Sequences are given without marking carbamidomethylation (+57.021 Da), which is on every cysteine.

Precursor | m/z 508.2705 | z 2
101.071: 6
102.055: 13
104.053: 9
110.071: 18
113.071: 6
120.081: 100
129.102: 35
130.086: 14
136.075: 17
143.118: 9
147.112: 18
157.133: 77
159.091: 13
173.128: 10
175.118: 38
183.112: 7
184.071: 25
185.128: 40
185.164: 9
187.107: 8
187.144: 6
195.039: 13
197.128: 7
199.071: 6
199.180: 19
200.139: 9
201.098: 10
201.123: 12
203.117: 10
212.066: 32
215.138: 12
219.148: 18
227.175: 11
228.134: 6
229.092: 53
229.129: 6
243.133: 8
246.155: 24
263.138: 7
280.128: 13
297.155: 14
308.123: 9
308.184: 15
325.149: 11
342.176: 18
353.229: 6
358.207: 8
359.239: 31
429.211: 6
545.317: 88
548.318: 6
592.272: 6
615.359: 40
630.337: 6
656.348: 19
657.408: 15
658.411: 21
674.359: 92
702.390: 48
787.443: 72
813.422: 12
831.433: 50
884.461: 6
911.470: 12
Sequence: NNLEWLAR
Conf.: confident
Modifications: none | Chemical formula: C45H70N14O13 | Theoretical neutral mass: 1014.5247 Da | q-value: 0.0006 | Source protein: 26S proteasome non-ATPase regulatory subunit 1 (LOC116295565, A0A6P8I2Z3) | Residues: 401-408 | Neutral mass: 1014.526 Da | Stretches of unproven order: none
Fragment annotation:
101.071: 6 unknown
102.055: 13 imm E
104.053: 9 unknown
110.071: 18 unknown
113.071: 6 unknown
120.081: 100 unknown
129.102: 35 unknown
130.086: 14 unknown
136.075: 17 unknown
143.118: 9 unknown
147.112: 18 unknown
157.133: 77 unknown
159.091: 13 imm W
173.128: 10 unknown
175.118: 38 y1+
183.112: 7 unknown
184.071: 25 unknown
185.128: 40 unknown
185.164: 9 unknown
187.107: 8 unknown
187.144: 6 unknown
195.039: 13 unknown
197.128: 7 unknown
199.071: 6 unknown
199.180: 19 unknown
200.139: 9 unknown
201.098: 10 a2+
201.123: 12 unknown
203.117: 10 unknown
212.066: 32 b2-NH3+
215.138: 12 unknown
219.148: 18 unknown
227.175: 11 unknown
228.134: 6 unknown
229.092: 53 b2+
229.129: 6 y2-NH3+
243.133: 8 unknown
246.155: 24 y2+
263.138: 7 unknown
280.128: 13 unknown
297.155: 14 unknown
308.123: 9 unknown
308.184: 15 unknown
325.149: 11 b3-NH3+
342.176: 18 b3+
353.229: 6 unknown
358.207: 8 unknown
359.239: 31 y3+
429.211: 6 int. LEW
545.317: 88 y4+
548.318: 6 unknown
592.272: 6 unknown
615.359: 40 unknown
630.337: 6 unknown
656.348: 19 y5-H2O+
657.408: 15 unknown
658.411: 21 unknown
674.359: 92 y5+
702.390: 48 unknown
787.443: 72 y6+
813.422: 12 unknown
831.433: 50 unknown
884.461: 6 y7-NH3+
911.470: 12 unknown

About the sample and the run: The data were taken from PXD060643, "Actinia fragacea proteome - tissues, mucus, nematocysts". The sample derives from Actinia fragacea. Sample details: material: nematocysts; extract: SDT buffer protein extract, trypsin digest. Cleavage enzyme: trypsin. Recorded on Q Exactive HF.